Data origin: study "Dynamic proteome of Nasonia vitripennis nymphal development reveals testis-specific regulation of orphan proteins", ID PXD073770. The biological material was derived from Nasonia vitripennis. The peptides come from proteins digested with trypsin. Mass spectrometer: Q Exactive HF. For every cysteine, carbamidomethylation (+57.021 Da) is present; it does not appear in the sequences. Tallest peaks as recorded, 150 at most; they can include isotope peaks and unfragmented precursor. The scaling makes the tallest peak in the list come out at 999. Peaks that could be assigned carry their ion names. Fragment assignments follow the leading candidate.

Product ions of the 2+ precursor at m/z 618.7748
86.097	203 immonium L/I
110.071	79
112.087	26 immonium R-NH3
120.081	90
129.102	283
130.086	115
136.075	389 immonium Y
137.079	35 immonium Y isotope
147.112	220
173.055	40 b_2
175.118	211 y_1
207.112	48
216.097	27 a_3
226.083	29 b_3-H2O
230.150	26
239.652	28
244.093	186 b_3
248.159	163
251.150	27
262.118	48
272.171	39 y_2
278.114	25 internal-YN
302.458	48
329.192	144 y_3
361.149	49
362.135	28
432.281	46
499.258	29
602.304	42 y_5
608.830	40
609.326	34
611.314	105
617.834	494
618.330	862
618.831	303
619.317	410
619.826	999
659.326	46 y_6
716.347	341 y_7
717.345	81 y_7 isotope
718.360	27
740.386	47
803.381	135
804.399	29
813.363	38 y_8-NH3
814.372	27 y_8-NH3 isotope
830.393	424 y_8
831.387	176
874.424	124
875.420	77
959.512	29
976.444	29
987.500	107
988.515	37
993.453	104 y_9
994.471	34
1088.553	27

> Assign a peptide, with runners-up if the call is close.
- GDAYNGGCLGPR (confidence 99%)

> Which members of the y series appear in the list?
y1, y2, y3, y5, y6, y7, y8 and y9.

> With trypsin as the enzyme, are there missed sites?
There are none.

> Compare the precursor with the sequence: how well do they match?
-0.2 ppm, based on a calculated m/z of 618.7749.

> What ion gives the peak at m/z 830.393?
mz=830.393; ion=y_8; description=the last 8 residues (NGGCLGPR), charge 1+